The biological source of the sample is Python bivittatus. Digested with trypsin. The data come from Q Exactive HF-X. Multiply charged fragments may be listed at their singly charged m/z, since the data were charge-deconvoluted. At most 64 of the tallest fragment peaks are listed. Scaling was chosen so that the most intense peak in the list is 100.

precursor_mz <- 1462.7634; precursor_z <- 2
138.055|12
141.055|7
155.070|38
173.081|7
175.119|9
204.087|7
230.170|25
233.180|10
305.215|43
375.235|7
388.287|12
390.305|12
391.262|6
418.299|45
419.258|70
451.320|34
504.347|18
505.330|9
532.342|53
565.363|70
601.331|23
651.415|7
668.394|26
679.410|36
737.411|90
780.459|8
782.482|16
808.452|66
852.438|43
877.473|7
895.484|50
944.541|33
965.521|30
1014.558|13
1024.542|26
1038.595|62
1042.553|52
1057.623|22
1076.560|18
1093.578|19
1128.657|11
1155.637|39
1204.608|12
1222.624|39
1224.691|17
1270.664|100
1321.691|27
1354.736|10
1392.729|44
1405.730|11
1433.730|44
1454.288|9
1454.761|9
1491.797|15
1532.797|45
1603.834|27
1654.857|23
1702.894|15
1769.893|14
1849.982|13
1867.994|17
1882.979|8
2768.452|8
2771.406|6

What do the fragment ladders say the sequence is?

The neutral mass of the precursor (m/z 1462.7634, 2+) is 2923.512 Da.

The y series goes from the C-terminus, and its starting value is water plus a proton (19.018):
y1 451.320: +432.302 = K(+304.21)
y2 565.363: +114.043 = N
y4 737.411: +172.048 = possibly D + G (order not shown)
y5 852.438: +115.027 = D
y6 965.521: +113.083 = L/I
y7 1093.578: +128.057 = Q
y8 1222.624: +129.046 = E
y9 1321.691: +99.067 = V
y10 1392.729: +71.038 = A
y11 1491.797: +99.068 = V
y12 1654.857: +163.060 = Y
y13 1769.893: +115.036 = D
y14 1882.979: +113.086 = L/I
Whole peptide (MH+) minus the last y ion: 1041.54 = residues left unassigned

b series, read from the N-terminus, starting from a proton (1.007):
b1 419.258: +418.251 = N with the terminal +304.21
b2 532.342: +113.084 = L/I
b3 679.410: +147.068 = F
b4 808.452: +129.042 = E
b5 895.484: +87.032 = S
b6 1042.553: +147.069 = F
b7 1155.637: +113.084 = L/I
b8 1270.664: +115.027 = D
b9 1433.730: +163.066 = Y
b10 1532.797: +99.067 = V
b11 1603.834: +71.037 = A
b12 1702.894: +99.060 = V

What the steps support is [TMTpro]-NLFESFLDYVAVEQLD[172.048 Da]NK[TMTpro]; they leave the rest open. Each L may be isoleucine.

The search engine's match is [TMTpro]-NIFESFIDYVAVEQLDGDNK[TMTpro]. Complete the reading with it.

GD accounts for the 172.048 gap (calc. 172.048).
Its calculated mass is 2923.510 Da, and the precursor gives 2923.512.

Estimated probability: 99%
Peak labels: 1270.66 b8 | 737.41 y4 | 565.36 y2 | 419.26 b1 | 808.45 b4 | 532.34 b2 | 1042.55 b6 | 895.48 b5 | 1532.80 b10 | 1392.73 y10 | 1433.73 b9 | 852.44 y5 | 305.22 intact tag | 1155.64 b7 | 1222.62 y8 | 679.41 b3 | 451.32 y1 | 965.52 y6 | 1603.83 b11 | 1321.69 y9 | 1024.54 b6-H2O | 1654.86 y12 | 1093.58 y7 | 1076.56 y7-NH3 | 504.35 a2 | 1491.80 y11 | 1702.89 b12 | 1769.89 y13 | 1014.56 a6 | 1204.61 y8-H2O | 1405.73 a9 | 780.46 a4 | 1882.98 y14 | 877.47 b5-H2O | 651.42 a3 | 391.26 a1